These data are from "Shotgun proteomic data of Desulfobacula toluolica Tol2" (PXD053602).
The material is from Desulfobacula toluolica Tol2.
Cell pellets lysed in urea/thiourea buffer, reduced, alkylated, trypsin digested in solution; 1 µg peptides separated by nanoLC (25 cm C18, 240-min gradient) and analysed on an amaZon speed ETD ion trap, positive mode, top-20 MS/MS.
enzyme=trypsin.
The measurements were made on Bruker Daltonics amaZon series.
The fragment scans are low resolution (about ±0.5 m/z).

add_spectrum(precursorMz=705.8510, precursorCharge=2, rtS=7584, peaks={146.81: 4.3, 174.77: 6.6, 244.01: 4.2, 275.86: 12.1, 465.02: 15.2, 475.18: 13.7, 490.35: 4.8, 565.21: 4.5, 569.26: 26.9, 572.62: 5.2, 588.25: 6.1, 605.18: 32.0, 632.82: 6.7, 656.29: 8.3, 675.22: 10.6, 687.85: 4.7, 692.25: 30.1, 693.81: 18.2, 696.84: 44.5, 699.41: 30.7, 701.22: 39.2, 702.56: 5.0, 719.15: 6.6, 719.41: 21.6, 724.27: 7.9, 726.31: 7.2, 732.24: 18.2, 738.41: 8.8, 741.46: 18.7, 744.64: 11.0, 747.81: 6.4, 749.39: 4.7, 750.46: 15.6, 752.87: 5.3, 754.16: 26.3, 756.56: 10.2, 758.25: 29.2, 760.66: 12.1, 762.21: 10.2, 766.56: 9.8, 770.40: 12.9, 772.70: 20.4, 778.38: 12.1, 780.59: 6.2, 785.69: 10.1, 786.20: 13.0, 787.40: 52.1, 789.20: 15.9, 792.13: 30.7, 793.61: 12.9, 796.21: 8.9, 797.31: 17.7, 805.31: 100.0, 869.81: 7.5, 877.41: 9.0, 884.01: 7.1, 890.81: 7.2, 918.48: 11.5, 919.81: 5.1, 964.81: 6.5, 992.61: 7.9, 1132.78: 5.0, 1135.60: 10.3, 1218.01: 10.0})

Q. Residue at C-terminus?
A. Arginine, i.e. R.

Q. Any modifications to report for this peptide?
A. Negative.

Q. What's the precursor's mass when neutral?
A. 1409.687 Da, where the mass equals 2 times (m/z − 1.00728).

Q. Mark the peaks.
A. y2 at 275.86, y4 at 490.35, y5 at 605.18, y6 at 692.25, y7 at 805.31, y8 at 918.48, b6 at 719.41, b10 at 1135.60, y6-NH3 at 675.22, b4-H2O at 475.18, b6-H2O at 701.22, a7 at 778.38, precursor-H2O(2+) at 696.84

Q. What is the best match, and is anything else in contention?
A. FMTILLSDDVTR (confidence 99%)

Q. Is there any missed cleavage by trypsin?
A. No missed sites.

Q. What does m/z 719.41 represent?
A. mz=719.41; ion=b6; description=the first 6 residues (FMTILL), charge 1+